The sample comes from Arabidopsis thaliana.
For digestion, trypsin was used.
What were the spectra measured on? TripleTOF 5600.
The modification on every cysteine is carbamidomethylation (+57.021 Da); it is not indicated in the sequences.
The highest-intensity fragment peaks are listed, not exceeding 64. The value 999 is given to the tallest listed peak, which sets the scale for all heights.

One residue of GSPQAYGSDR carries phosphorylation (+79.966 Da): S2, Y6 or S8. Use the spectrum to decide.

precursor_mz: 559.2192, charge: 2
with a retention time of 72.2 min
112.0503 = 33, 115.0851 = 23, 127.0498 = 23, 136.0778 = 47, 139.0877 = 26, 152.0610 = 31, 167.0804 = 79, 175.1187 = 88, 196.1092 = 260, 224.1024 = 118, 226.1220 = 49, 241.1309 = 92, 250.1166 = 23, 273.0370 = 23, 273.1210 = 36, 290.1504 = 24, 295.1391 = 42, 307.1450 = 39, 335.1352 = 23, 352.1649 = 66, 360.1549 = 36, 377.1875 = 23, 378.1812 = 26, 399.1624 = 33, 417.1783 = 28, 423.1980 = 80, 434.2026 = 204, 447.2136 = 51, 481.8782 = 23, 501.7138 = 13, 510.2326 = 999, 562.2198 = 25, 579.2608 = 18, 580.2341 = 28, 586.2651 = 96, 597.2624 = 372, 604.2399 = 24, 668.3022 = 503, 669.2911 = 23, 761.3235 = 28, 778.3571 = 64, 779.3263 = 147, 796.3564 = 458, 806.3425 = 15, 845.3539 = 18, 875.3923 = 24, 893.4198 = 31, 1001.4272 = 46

Site: S2. Peptide: GS[Phospho]PQAYGSDR. y5 at 597.2624, y6 at 668.3022 and y7 at 796.3564 will fit S2 but will not fit Y6. Judged by y5 at 597.2624, y6 at 668.3022 and y7 at 796.3564, the fit is to S2 and not to S8.

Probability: 0.99
Explained peaks:
y1: 175.1187
y2: 290.1504
y3: 377.1875
y4: 434.2026
y5: 597.2624
y6: 668.3022
y7: 796.3564
y8: 893.4198
y8^2: 447.2136
y2-NH3: 273.1210
y3-NH3: 360.1549
y4-NH3: 417.1783
y5-H2O: 579.2608
y5-NH3: 580.2341
y7-H2O: 778.3571
y7-NH3: 779.3263
y8-H2O: 875.3923
b2-H3PO4: 127.0498
b3-H3PO4: 224.1024
b4-H3PO4: 352.1649
b5-H3PO4: 423.1980
b6-H3PO4: 586.2651
b9-H3PO4: 845.3539
p-H3PO4^2: 510.2326
int(PQ): 226.1220
immonium Y: 136.0778